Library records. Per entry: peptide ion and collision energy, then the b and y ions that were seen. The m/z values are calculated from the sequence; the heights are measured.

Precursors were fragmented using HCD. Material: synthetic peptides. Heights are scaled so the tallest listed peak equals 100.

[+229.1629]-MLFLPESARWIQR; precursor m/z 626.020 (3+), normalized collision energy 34
175.119	52	y1
303.178	8	y2
361.211	28	b1
416.262	8	y3
458.759	56	y7^2
474.295	56	b2
571.807	16	y9^2
602.341	20	y4
621.363	100	b3
628.349	8	y10^2
637.860	12	b9^2
701.883	16	y11^2
730.900	8	b10^2
734.447	60	b4
758.425	24	y12^2
787.442	12	b11^2
851.471	24	b12^2
960.543	12	b6
1142.607	12	y9

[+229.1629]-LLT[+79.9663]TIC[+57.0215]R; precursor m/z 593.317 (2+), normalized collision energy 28
175.119	45	y1
335.150	40	y2
343.254	30	b1
448.234	12	y3
456.338	21	b2
549.281	100	y4
851.484	13	b5
1011.515	6	b6

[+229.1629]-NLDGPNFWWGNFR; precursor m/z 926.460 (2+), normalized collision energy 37
175.119	21	y1
322.187	8	y2
344.213	55	b1
436.230	3	y3
457.297	19	b2
493.252	15	y4
572.324	100	b3
629.346	17	b4
679.331	14	y5
726.398	2	b5
840.441	21	b6
865.410	10	y6
987.510	26	b7
1012.479	7	y7
1126.522	3	y8
1173.589	10	b8
1223.574	9	y9
1280.596	91	y10
1395.623	11	y11
1508.707	6	y12
1677.801	3	b12

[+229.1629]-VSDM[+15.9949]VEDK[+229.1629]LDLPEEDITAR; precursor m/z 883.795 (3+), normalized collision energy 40
175.119	72	y1
246.156	12	y2
329.239	52	b1
347.204	14	y3
416.271	24	b2
460.288	100	y4
531.298	95	b3
575.315	27	y5
678.333	4	b4
704.357	19	y6
803.924	5	b10^2
814.956	21	y12^2
833.400	5	y7
860.466	3	b11^2
930.453	49	y8
1043.537	93	y9
1158.564	17	y10
1271.648	11	y11

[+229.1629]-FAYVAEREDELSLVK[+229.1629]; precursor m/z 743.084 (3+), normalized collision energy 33
376.276	45	y1
377.239	18	b1
448.276	9	b2
475.344	27	y2
533.798	9	b7^2
588.428	18	y3
611.339	18	b3
655.833	100	b9^2
659.382	27	y9^2
675.460	36	y4
710.407	27	b4
720.354	36	b10^2
759.422	9	y11^2
776.896	9	b11^2
781.445	18	b5
788.544	18	y5
808.956	9	y12^2
820.412	18	b12^2
876.954	18	b13^2
890.488	18	y13^2
910.487	18	b6
917.587	36	y6
926.007	36	y14^2
926.488	36	b14^2

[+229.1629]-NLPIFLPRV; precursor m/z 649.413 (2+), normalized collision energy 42
344.213	100	b1
371.240	19	y3
457.297	69	b2
484.324	6	y4
554.350	8	b3
590.874	3	b8^2
631.393	8	y5
667.434	48	b4
744.477	4	y6
814.502	36	b5
841.529	35	y7
927.586	8	b6
954.614	8	y8

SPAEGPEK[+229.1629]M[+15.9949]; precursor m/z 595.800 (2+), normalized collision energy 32
166.053	100	y1
185.092	37	b2
256.129	38	b3
375.207	30	y4^2
385.172	31	b4
403.718	17	y5^2
442.193	11	b5
503.757	9	y7^2
513.277	20	b8^2
523.311	10	y2
552.284	23	y8^2
652.354	6	y3
749.406	48	y4
806.428	93	y5
935.471	30	y6
1006.508	30	y7

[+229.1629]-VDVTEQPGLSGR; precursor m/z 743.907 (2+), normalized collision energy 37
175.119	22	y1
232.140	7	y2
319.172	7	y3
329.239	39	b1
432.257	4	y4
444.266	100	b2
489.278	5	y5
543.334	28	b3
586.331	46	y6
644.382	27	b4
714.389	45	y7
773.424	54	b5
843.432	14	y8
901.483	72	b6
944.480	34	y9
998.536	1	b7
1043.548	74	y10
1055.557	18	b8
1158.575	65	y11
1168.641	8	b9
1255.673	3	b10
1312.695	11	b11

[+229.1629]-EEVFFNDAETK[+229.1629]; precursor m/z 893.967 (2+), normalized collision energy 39
359.213	46	b1
376.276	35	y1
477.323	44	y2
488.255	100	b2
587.324	52	b3
606.366	12	y3
677.403	38	y4
734.392	32	b4
792.430	8	y5
881.461	11	b5
906.473	11	y6
995.504	7	b6
1053.541	10	y7
1110.531	21	b7
1181.568	5	b8
1200.610	11	y8
1299.678	4	y9
1310.610	5	b9
1411.658	2	b10
1428.721	2	y10

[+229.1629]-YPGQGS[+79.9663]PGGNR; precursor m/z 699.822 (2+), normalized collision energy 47
175.119	47	y1
289.162	6	y2
346.183	7	y3
393.234	100	b1
403.205	7	y4
490.286	3	b2
500.258	84	y5
547.308	16	b3
675.366	16	b4
732.388	5	b5